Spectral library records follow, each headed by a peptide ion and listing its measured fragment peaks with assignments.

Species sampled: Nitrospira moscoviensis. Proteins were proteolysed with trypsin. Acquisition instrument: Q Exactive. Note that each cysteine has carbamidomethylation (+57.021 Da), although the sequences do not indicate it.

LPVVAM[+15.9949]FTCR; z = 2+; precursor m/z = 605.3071
> 84.045, 12
> 84.081, 13
> 86.097, 100 immonium L/I
> 88.040, 12
> 92.911, 10
> 96.939, 12
> 110.071, 33
> 112.087, 15 immonium R-NH3
> 120.081, 28 immonium F
> 127.004, 10
> 129.102, 31
> 130.086, 16
> 136.075, 19
> 142.719, 9
> 147.112, 17
> 169.133, 73
> 171.112, 24
> 171.148, 10
> 175.118, 47 y1
> 183.149, 36 a2
> 193.097, 11
> 197.128, 68
> 202.106, 10
> 211.143, 59 b2
> 213.105, 28
> 241.099, 32
> 242.149, 42
> 270.190, 10
> 296.194, 19 internal PVV
> 296.591, 10
> 301.041, 11
> 310.211, 17 b3
> 317.215, 13
> 348.813, 10
> 366.124, 11
> 468.698, 12
> 470.359, 12
> 477.000, 10
> 489.237, 16
> 516.316, 12
> 518.254, 13
> 576.504, 10
> 583.262, 11 y4
> 629.390, 13
> 666.304, 16 y5-CH4SO
> 693.310, 20
> 708.328, 13
> 728.453, 17
> 737.327, 43
> 791.399, 19
> 801.326, 26 y6
> 836.404, 57 y7-CH4SO
> 837.393, 28
> 855.396, 13
> 900.392, 32 y7
> 935.460, 35
> 999.473, 17 y8
Match probability: 99%